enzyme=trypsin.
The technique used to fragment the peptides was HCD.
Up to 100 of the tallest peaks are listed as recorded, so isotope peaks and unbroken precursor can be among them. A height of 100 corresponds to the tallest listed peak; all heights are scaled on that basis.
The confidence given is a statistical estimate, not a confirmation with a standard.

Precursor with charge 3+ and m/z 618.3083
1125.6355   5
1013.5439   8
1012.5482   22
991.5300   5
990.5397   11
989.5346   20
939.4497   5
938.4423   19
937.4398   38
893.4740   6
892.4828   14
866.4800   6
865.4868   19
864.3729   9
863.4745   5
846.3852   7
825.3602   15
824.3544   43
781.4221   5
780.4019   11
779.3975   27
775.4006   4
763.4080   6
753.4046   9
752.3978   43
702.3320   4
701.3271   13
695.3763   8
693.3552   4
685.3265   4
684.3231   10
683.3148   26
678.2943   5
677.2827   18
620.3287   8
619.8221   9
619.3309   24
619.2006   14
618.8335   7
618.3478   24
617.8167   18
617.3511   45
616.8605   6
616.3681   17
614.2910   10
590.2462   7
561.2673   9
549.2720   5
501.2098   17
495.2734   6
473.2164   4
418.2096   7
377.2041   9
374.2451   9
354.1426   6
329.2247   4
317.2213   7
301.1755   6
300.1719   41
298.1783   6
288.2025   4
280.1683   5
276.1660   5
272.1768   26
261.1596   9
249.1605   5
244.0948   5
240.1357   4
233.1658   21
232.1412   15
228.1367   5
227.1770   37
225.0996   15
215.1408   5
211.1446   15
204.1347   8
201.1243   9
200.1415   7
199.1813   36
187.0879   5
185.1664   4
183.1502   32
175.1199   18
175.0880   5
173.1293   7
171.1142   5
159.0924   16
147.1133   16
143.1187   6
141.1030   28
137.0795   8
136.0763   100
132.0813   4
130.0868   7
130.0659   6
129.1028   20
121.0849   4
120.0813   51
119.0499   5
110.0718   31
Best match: HSEFISYPISLW[Oxidation]TEK
Confidence: 0.75
Observed mass: 1851.903 Da
Interpreted peaks:
ion	m/z
imm(H)	110.0718
imm(F)	120.0813
imm(F) iso1	121.0849
y1-H2O	129.1028
y2-NH3++	130.0659
y1-NH3	130.0868
imm(Y)	136.0763
imm(Y) iso1	137.0795
y1	147.1133
imm(W)	159.0924
b2	225.0996
int. PIS-H2O	280.1683
int. PIS	298.1783
b3	354.1426
y3	377.2041
a4	473.2164
y8++	495.2734
b4	501.2098
y4-H2O	561.2673
b5	614.2910
b6-H2O	683.3148
b6-H2O iso1	684.3231
b6-H2O iso2	685.3265
b6	701.3271
b6 iso1	702.3320
y6	779.3975
y6 iso1	780.4019
b7-H2O	846.3852
y7	892.4828
y8	989.5346
y8 iso1	990.5397